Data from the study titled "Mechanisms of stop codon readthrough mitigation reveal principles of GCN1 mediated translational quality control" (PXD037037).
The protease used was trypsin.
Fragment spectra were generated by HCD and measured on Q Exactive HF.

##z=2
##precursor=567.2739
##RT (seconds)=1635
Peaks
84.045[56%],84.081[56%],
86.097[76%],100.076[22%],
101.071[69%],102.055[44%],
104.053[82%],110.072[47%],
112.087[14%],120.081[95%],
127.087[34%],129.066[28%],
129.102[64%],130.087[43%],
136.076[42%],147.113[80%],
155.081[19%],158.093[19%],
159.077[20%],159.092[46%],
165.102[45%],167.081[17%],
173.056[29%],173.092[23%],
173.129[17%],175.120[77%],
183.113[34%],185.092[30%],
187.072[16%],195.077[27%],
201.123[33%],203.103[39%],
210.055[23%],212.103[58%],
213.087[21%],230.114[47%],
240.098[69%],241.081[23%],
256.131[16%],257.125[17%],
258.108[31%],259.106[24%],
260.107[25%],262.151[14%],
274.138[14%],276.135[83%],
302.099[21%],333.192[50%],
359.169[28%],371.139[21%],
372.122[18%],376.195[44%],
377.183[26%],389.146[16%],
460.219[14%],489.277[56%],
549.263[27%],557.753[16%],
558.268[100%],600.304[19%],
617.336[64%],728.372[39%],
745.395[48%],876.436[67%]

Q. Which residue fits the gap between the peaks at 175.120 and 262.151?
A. A gap of 87.031 fits serine (S), residue mass 87.032.

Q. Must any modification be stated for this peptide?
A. None.

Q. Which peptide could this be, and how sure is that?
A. QEMQQLNSR
Estimated confidence: confident

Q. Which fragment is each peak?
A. y(1) 175.120; y(2) 262.151; y(3) 376.195; y(4) 489.277; y(5) 617.336; y(6) 745.395; y(7) 876.436; b(2) 258.108; b(3) 389.146; y(1)-NH3 158.093; y(3)-NH3 359.169; y(5)-NH3 600.304; y(6)-NH3 728.372; b(2)-H2O 240.098; b(2)-NH3 241.081; b(3)-H2O 371.139; b(3)-NH3 372.122; a(1) 101.071; a(2) 230.114; prec-H2O++ 558.268; internal QQ 257.125; internal MQ 260.107; immonium E-H2O 84.045; immonium L/I 86.097; immonium E 102.055; immonium M 104.053; immonium R-NH3 112.087